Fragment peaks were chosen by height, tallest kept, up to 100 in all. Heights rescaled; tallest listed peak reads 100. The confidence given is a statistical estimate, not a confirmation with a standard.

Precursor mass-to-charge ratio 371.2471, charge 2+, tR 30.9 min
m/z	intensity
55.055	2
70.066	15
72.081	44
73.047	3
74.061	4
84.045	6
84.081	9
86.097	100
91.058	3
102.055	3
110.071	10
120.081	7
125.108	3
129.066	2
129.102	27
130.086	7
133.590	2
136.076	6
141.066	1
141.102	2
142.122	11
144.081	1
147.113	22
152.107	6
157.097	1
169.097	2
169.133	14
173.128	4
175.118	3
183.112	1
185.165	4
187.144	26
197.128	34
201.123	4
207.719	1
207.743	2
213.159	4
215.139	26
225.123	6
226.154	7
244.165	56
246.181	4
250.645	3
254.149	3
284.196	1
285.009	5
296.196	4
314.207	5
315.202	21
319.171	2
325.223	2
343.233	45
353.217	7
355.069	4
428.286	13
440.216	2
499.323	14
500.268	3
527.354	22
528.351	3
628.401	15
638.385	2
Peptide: LTVIAPK
Chance of being right: 0.99
Mods: none
Formula: C35H64N8O9
Calculated mass: 740.4796 Da
Error: +0.0 ppm
Bonds covered: 6 of 6
From protein: Aminopeptidase N (RAM_34975, A0A9R0P384)
Residues: 154-160
Organism: Amycolatopsis mediterranei
Precursor neutral mass: 740.480 Da
Residues the ladder does not order: none
Fragment assignments: 70.066: imm. P, 72.081: imm. V, 74.061: imm. T, 84.081: imm. K-NH3, 86.097: imm. L/I, 129.102: y1-H2O, 130.086: y1-NH3, 141.102: int AP-CO, 147.113: y1, 169.097: int AP, 173.128: int TV-CO, 183.112: int TV-H2O, 185.165: int VI-CO, 187.144: a2, 197.128: b2-H2O, 201.123: int TV, 213.159: int VI, 215.139: b2, 226.154: y2-H2O, 244.165: y2, 284.196: int VIA, 296.196: b3-H2O, 314.207: b3, 315.202: y3, 428.286: y4, 527.354: y5, 628.401: y6

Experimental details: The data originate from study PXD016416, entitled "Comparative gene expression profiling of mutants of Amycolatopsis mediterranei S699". Origin (species): Amycolatopsis mediterranei S699. Sample details: material: cells. Protease for the digest: trypsin. Measured on Q Exactive.